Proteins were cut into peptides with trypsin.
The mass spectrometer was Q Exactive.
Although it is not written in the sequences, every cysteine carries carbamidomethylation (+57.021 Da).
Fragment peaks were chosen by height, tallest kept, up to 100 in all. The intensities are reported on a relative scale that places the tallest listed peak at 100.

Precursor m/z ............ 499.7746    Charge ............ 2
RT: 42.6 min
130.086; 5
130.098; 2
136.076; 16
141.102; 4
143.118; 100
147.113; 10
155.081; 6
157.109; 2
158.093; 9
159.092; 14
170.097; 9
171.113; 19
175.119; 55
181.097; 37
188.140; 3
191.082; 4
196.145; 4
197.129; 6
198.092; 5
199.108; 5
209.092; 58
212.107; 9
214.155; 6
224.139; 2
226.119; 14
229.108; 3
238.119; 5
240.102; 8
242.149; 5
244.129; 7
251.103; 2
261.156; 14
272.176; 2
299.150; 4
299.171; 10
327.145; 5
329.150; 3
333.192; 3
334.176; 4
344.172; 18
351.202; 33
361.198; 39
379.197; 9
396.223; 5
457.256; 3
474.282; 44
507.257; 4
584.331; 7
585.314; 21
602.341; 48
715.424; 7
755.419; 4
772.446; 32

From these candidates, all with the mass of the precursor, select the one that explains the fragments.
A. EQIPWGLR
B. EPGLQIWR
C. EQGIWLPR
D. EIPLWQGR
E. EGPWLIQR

It is B, EPGLQIWR. Matched b and y ions by option: 1 for A, 6 for B, 2 for C, 1 for D and 2 for E.

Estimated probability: 99%
Ions assigned:
143.118 internal GL-CO
155.081 internal PG
157.109 y1-H2O
158.093 y1-NH3
159.092 W immonium
171.113 internal GL
175.119 y1
199.108 a2
209.092 b2-H2O
214.155 internal LQ-CO
242.149 internal LQ
299.171 internal GLQ
344.172 y2-NH3
361.198 y2
379.197 b4-H2O
396.223 internal PGLQ
457.256 y3-NH3
474.282 y3
507.257 b5-H2O
584.331 y4-H2O
585.314 y4-NH3
602.341 y4
715.424 y5
755.419 y6-NH3
772.446 y6